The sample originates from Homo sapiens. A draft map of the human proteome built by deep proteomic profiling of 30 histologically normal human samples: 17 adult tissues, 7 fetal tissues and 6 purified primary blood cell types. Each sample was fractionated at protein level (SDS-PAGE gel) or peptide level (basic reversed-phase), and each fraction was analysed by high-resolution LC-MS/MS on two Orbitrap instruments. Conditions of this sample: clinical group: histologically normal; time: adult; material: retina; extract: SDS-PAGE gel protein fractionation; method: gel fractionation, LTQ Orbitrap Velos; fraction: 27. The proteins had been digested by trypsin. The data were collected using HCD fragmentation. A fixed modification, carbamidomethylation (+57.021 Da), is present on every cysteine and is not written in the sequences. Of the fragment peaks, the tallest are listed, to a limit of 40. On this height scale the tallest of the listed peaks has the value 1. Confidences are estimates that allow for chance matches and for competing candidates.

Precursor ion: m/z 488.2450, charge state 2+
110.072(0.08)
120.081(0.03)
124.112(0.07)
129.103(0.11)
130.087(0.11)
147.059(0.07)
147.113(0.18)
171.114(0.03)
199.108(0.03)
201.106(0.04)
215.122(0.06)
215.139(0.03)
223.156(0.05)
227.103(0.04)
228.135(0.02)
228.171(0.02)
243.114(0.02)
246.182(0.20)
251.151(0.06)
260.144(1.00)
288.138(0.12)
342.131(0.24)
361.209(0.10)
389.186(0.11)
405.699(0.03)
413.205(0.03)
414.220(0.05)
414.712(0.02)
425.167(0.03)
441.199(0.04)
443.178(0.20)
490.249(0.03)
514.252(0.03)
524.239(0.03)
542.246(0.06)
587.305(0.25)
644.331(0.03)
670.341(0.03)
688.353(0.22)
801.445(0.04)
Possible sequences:
1. [+43.0058]-MITPEDVK (0.99)
Mods: carbamylation on the N-terminus
Calculated monoisotopic mass: 974.4743 Da
Precursor error: +1.2 ppm
Source protein: Recoverin (RCVRN, P35243)
Residues: 132-139
Organism: Homo sapiens
Neutral mass: 974.475 Da
Order not shown by the fragments: none
Identified fragments:
y1-H2O: 129.10
y1-NH3: 130.09
a1: 147.06
y1: 147.11
internal TP-CO: 171.11
internal TP: 199.11
internal IT: 215.14
internal PE: 227.10
y2-H2O: 228.17
y2: 246.18
a2: 260.14
b2: 288.14
internal PED: 342.13
y3: 361.21
b3: 389.19
internal PEDV: 441.20
internal TPED: 443.18
y4: 490.25
y5: 587.31
y6-H2O: 670.34
y6: 688.35
y7: 801.45